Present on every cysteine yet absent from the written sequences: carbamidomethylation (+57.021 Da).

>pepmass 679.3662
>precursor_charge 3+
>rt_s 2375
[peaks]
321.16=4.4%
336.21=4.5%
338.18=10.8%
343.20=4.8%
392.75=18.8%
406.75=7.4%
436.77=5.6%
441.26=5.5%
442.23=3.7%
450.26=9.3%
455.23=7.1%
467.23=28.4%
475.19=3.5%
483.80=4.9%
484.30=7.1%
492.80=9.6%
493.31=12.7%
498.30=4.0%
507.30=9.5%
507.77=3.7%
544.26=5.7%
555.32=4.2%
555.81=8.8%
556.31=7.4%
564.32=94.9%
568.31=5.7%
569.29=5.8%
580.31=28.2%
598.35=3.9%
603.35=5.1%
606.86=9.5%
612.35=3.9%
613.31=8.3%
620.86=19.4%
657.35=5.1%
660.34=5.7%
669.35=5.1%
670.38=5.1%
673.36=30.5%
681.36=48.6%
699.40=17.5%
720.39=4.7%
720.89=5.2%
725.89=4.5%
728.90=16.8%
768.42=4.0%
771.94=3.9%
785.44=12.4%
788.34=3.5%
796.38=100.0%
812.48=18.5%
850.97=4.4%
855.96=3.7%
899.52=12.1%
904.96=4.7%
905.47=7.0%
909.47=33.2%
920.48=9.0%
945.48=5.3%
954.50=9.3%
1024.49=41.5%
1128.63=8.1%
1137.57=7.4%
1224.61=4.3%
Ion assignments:
| m/z | ion |
|---|---|
| 338.18 | y2 +YR |
| 467.23 | y3 +E |
| 580.31 | y4 +L |
| 681.36 | y5 +T |
| 796.38 | y6 +D |
| 909.47 | y7 +L |
| 455.23 | y7^2 |
| 1024.49 | y8 +D |
| 1137.57 | y9 +L |
| 569.29 | y9^2 |
| 1224.61 | y10 +S |
| 669.35 | y11^2 +L |
| 725.89 | y12^2 +I |
| 904.96 | y15^2 +DKD |
| 954.50 | y16^2 +V |
| 699.40 | b6 |
| 812.48 | b7 +L |
| 406.75 | b7^2 |
| 899.52 | b8 +S |
| 450.26 | b8^2 |
| 564.32 | b10^2 +LD |
| 620.86 | b11^2 +L |
| 728.90 | b13^2 +DT |
| 785.44 | b14^2 +L |
| 321.16 | y2-NH3 |
| 660.34 | y11-H2O^2 |
| 568.31 | b5-H2O |
| 441.26 | b8-H2O^2 |
| 673.36 | prec-H2O^3 |
| 905.47 | y15^2+i |
Peptide candidates:
- KVDKDILSLDLDTLEYR [0.99]
Mods: none; Formula: C90H150N22O31; Calculated mass: 2035.0837 Da; Bonds covered: 13 of 16; Order not fixed by the main ion series: D3-D5, Y16-R17

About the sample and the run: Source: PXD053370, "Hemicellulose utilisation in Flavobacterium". The sample is from Flavobacterium sp. F52. The proteins were cleaved with trypsin. Tandem mass spectra were obtained on Orbitrap Fusion.